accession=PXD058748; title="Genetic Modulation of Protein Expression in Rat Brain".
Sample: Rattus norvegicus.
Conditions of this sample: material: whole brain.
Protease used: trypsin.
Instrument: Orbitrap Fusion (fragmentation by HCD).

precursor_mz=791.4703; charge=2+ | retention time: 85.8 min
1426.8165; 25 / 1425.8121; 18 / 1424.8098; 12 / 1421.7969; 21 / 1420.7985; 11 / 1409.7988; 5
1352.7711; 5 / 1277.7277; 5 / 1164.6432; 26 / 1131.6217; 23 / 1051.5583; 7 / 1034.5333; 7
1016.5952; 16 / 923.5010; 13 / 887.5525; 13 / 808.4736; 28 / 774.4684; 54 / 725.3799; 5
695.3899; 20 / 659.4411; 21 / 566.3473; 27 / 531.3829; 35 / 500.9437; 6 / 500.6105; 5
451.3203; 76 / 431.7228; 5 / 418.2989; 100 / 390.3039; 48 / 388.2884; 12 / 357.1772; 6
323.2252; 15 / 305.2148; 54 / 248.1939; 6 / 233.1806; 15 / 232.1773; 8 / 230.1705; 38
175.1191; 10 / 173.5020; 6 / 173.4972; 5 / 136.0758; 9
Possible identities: {"[TMTpro]-ILQDLEDK[TMTpro]": 0.99}
PTMs: a TMTpro tag on the N-terminus and a TMTpro tag on K8
Intensity explained: 70%
Stretches of unproven order: none
Fragment annotation: 451.3203 y1, 566.3473 y2, 695.3899 y3, 808.4736 y4, 923.5010 y5, 1051.5583 y6, 1164.6432 y7, 418.2989 b1, 531.3829 b2, 659.4411 b3, 774.4684 b4, 887.5525 b5, 1016.5952 b6, 1131.6217 b7, 1034.5333 y6-NH3, 390.3039 a1, 357.1772 internal LQD, 305.2148 tag ion